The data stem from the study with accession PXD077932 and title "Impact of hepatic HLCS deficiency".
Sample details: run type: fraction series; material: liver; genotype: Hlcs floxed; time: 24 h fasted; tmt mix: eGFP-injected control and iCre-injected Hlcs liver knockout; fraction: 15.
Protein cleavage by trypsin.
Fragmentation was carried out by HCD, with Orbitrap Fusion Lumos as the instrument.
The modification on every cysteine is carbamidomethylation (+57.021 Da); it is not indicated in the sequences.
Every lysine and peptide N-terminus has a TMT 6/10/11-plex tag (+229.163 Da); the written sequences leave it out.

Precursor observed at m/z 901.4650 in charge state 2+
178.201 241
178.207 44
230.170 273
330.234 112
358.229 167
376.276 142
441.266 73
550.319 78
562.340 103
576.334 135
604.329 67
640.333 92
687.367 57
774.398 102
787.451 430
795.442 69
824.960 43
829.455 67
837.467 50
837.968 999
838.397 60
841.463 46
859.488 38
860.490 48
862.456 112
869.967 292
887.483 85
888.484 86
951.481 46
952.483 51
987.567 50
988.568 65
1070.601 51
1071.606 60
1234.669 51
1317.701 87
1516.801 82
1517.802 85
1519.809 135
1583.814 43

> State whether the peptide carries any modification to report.
Yes, the peptide carries oxidation on M2 and oxidation on M4.

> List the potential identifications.
QM[Oxidation]YM[Oxidation]SLPQGEK, confident

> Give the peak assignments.
230.170 = whole tag; 330.234 = a1+; 358.229 = b1+; 376.276 = y1+; 441.266 = b2-CH4SO+; 562.340 = y3+; 604.329 = b3-CH4SO+; 640.333 = a3+; 787.451 = y5+; 838.397 = b5-CH4SO+; 951.481 = b6-CH4SO+; 952.483 = b6-CH4SO+ M+1; 987.567 = y7+; 1070.601 = y8-CH4SO+; 1071.606 = y8-CH4SO+ M+1